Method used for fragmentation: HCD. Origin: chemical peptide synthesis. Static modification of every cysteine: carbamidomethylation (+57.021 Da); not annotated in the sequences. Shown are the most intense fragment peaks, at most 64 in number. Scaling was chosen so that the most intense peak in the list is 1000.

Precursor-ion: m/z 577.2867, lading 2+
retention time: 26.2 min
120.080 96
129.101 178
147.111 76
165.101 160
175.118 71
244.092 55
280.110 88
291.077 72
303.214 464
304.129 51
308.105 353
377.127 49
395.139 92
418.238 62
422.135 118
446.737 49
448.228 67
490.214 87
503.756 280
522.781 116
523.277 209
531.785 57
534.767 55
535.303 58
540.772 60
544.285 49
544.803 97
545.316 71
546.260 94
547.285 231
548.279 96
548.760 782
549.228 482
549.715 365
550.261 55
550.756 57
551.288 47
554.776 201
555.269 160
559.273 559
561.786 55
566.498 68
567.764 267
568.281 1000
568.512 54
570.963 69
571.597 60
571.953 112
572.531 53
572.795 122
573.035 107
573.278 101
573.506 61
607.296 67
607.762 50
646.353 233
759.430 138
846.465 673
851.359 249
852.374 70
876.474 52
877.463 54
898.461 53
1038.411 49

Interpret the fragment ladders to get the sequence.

The neutral mass of the precursor (m/z 577.2867, 2+) is 1152.559 Da.

Start at 19.018 (water plus a proton) and follow the y series from the C-terminus:
y1 175.118: +156.100 = R
y2 303.214: +128.096 = K
y3 418.238: +115.024 = D
y4 547.285: +129.047 = E
y5 646.353: +99.068 = V
y6 759.430: +113.077 = L/I
y7 846.465: +87.035 = S
From the last y ion to the whole peptide (MH+): 307.10 = possibly C(+57.02) + F (order not shown)

Reading the b ions from the N-terminus, with a proton (1.007) as the start:
b2 308.105: +307.098 = possibly C(+57.02) + F (order not shown)
b3 395.139: +87.034 = S
b5 607.296: +212.157 = possibly L/I + V (order not shown)
b7 851.359: +244.063 = possibly D + E (order not shown)
MH+ less water exceeds the last b ion by 284.20, corresponding to possibly K + R (order not shown)

So far the sequence reads [307.098 Da]SLVEDKR, with masses in place of the unread parts. Each L may be isoleucine.

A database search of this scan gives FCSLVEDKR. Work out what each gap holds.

FC[+57.0215] weighs 307.099, for the gap of 307.098.
Peptide mass: 1152.560 Da (calculated).

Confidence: 99%
Ions assigned: 568.281: prec-H2O++, 846.465: y7, 303.214: y2, 308.105: b2, 503.756: y8++, 851.359: b7, 646.353: y5, 547.285: y4, 759.430: y6, 120.080: imm(F), 395.139: b3, 280.110: a2, 490.214: b4-H2O, 175.118: y1, 607.296: b5, 418.238: y3, 377.127: b3-H2O